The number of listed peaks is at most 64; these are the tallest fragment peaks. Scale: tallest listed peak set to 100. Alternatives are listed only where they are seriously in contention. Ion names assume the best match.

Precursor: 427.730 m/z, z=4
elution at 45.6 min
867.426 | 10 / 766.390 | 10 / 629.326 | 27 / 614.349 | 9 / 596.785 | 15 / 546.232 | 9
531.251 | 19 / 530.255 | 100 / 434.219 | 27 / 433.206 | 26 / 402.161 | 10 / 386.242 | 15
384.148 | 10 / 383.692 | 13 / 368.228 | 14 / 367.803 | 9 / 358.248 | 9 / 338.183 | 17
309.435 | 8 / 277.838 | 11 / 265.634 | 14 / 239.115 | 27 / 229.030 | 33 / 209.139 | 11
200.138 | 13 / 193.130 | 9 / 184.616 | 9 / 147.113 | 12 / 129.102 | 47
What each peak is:
129.102 → y1-H2O
147.113 → y1
184.616 → b4-H2O++
239.115 → internal-TH
265.634 → y6++
338.183 → internal-THV
368.228 → b4-H2O
383.692 → y8++
384.148 → internal-PGGGN(deam)
386.242 → b4
433.206 → y5
434.219 → y9++
530.255 → y6
596.785 → y12-NH3++
614.349 → b6
629.326 → y7
766.390 → y8
867.426 → y9
Leading candidate: KIGSLDNITHVPGGGN(deam)K 0.95
Modifications: deamidation on N16; Formula: C73H122N22O25; Intensity explained: 74%; Bonds covered: 8 of 16; Source protein: Microtubule-associated protein tau (MAPT, P10636); Species: Homo sapiens; Order taken from the database: K1-S4, L5-D6, N7-I8, G13-N16

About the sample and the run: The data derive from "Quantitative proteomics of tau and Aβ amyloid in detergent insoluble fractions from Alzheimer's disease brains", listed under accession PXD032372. The sample was sourced from Homo sapiens. Conditions of this sample: material: frontal cortex; clinical group: Alzheimer's disease. The digest was prepared with Lys-N. Instrument: Orbitrap Eclipse (fragmentation by HCD).